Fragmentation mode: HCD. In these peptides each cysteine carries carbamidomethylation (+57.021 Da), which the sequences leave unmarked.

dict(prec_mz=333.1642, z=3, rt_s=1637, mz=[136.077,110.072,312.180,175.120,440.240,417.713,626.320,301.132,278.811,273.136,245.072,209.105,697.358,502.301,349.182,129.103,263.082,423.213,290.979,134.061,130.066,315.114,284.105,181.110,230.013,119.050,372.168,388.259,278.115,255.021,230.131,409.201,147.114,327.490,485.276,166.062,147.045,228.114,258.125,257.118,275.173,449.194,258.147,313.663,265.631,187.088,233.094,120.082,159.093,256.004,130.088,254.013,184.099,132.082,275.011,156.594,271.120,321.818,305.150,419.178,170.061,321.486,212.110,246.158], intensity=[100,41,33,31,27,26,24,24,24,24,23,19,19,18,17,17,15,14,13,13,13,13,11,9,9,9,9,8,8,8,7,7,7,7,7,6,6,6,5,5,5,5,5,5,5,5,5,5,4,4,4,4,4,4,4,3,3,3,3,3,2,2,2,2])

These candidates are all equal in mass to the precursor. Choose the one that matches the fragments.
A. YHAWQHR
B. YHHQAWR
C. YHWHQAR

A, which is YHAWQHR.

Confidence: secure, 99%
Labelled peaks:
110.072,Imm-H
136.077,Imm-Y
156.594,y2^2
159.093,Imm-W
175.120,y1
181.110,internal HA-28
209.105,internal HA
212.110,y3-17^2
230.131,internal AW-28
258.125,internal AW
273.136,a2
278.811,y6^3
301.132,b2
305.150,y4-17^2
312.180,y2
313.663,y4^2
327.490,precursor-17^3
349.182,y5^2
372.168,b3
409.201,y6-17^2
417.713,y6^2
423.213,y3-17
440.240,y3
626.320,y4
697.358,y5